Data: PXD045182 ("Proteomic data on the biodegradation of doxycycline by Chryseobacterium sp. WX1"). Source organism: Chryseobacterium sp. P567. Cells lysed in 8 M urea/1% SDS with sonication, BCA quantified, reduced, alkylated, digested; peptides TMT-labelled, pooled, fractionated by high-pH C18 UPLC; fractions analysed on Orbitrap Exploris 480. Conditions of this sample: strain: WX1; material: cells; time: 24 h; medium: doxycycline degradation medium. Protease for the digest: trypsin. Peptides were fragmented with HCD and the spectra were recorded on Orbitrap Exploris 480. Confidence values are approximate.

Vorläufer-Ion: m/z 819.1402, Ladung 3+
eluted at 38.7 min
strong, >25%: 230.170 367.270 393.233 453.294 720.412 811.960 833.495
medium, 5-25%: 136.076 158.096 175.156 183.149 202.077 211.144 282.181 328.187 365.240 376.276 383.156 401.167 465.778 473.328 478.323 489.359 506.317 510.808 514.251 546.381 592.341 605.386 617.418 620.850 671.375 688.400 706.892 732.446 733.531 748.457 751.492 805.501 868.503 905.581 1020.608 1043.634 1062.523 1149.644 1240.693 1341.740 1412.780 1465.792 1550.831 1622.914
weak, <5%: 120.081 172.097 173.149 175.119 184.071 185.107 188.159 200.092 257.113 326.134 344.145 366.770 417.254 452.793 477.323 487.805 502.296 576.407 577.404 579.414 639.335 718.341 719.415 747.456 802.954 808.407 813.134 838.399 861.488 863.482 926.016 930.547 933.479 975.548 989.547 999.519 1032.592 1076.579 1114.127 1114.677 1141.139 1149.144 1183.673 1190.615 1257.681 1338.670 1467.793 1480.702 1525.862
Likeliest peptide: [TMT6plex]-YIVDIPIATGYN[Deamidated]GDK[TMT6plex]K[TMT6plex], 99%
Modified residues: a TMT 6/10/11-plex tag on the N-terminus, deamidation on N12, a TMT 6/10/11-plex tag on K15 and a TMT 6/10/11-plex tag on K16 | Bonds covered: 14 of 15 | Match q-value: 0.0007 | From protein: T9SS type A sorting domain-containing protein (EU348_14810, A0A411DPX4) | Measured neutral mass: 2454.399 Da
Annotated peaks: b4+ at 720.412 | y4++ at 453.294 | b5+ at 833.495 | cleaved tag at 230.170 | y2++ at 367.270 | b1+ at 393.233 | y11++ at 811.960 | b2+ at 506.317 | y1+ at 376.276 | y5++ at 510.808 | y4+ at 905.581 | imm(Y) at 136.076 | y5+ at 1020.608 | y2+ at 733.531 | b3+ at 605.386 | y8++ at 671.375 | IP-CO internal at 183.149 | y11+ at 1622.914 | y9++ at 706.892 | y7+ at 1240.693 | y8+ at 1341.740 | y12++ at 868.503 | y7++ at 620.850 | a1+ at 365.240 | y9+ at 1412.780 | PIA internal at 282.181 | a2+ at 478.323 | IP internal at 211.144 | y15+++ at 688.400 | b12+ at 1550.831 | IVD internal at 328.187 | b7+ at 1043.634 | y6++ at 592.341 | a5+ at 805.501 | parent-H2O+++ at 813.134 | y14++ at 975.548 | y13++ at 926.016 | b8+ at 1114.677 | b6+ at 930.547 | y6+ at 1183.673 | y5-NH3++ at 502.296 | y11-H2O++ at 802.954 | y10+ at 1525.862